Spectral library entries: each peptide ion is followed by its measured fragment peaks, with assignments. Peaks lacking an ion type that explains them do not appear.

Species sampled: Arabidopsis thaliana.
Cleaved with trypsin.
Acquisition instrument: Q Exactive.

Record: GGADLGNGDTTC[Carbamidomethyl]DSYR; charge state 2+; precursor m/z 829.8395
171.1122	1	LG internal
175.1191	7	y1
186.0874	15	b3
187.0713	4	AD internal
201.1231	6	DL-CO internal
229.1187	4	DL internal
244.0919	6	GAD internal
283.1040	3	b4-H2O
286.1396	2	DLG internal
301.1141	42	b4
338.1826	5	y2
386.2037	21	a5
396.1869	4	b5-H2O
414.1975	14	b5
425.2140	24	y3
443.2259	3	a6
453.2093	2	b6-H2O
471.2197	5	b6
522.2328	2	y4-H2O
540.2414	13	y4
567.2496	1	b7-H2O
568.2377	5	b7-NH3
625.2581	2	b8-NH3
670.7853	1	y12-H2O 2+
679.7888	3	y12 2+
700.2709	17	y5
740.2896	1	b9-NH3
757.3071	2	b9
801.3198	21	y6
820.8359	5	precursor-H2O 2+
821.3231	2	precursor-NH3 2+
902.3669	35	y7
1017.3931	18	y8
1056.4100	2	y9-H2O
1074.4149	56	y9
1170.4523	1	y10-H2O
1171.4373	4	y10-NH3
1188.4591	36	y10
1227.4777	5	y11-H2O
1228.4556	17	y11-NH3
1245.4806	100	y11
1358.5602	12	y12
1473.5981	2	y13
Reliability: very strong

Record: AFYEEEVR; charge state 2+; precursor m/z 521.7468
84.0453	2	imm E-H2O
120.0809	100	imm F
136.0756	61	imm Y
175.1188	19	y1
191.1177	96	a2
219.1122	27	b2
265.1183	14	YE-CO internal
274.1866	17	y2
283.1426	11	FY-CO internal
293.1125	9	YE internal
311.1377	3	FY internal
403.2272	10	y3
412.6914	3	y6 2+
532.2725	35	y4
551.1982	3	YEEE internal
643.3041	7	y5-H2O
661.3138	51	y5
824.3785	88	y6
Reliability: very strong

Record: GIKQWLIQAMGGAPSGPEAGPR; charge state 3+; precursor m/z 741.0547
157.0968	3	PS-CO internal
159.0914	7	imm W
172.1071	2	QA-CO internal
185.0912	3	PS internal
200.1018	3	QA internal
227.1015	2	PE internal
242.1494	4	IQ internal
246.0899	2	MGG internal
272.1721	2	y2
300.1700	2	WL internal
312.1649	2	y3-NH3
313.1866	3	IQA internal
329.1931	3	y3
331.1418	2	QAM internal
388.1627	2	QAMG internal
400.2289	6	y4
427.2654	3	b4
428.2297	2	QWL internal
434.2184	30	y9 2+
469.7389	2	y10 2+
484.2917	2	b8 2+
519.8066	2	b9 2+
556.3235	5	IKQW internal
613.3434	3	b5
626.3227	6	y6
682.8225	2	y15-H2O 2+
683.3434	16	y7
726.4291	6	b6
770.3769	17	y8
839.5121	6	b7
849.4129	2	y9-H2O
867.4291	100	y9
938.4677	5	y10
967.5643	2	b8
995.4865	12	y11
1038.6035	5	b9
1052.5083	33	y12
1169.6464	2	b10
1183.5494	10	y13
1226.6592	2	b11
1254.5848	7	y14
1354.7279	4	b13
Reliability: very strong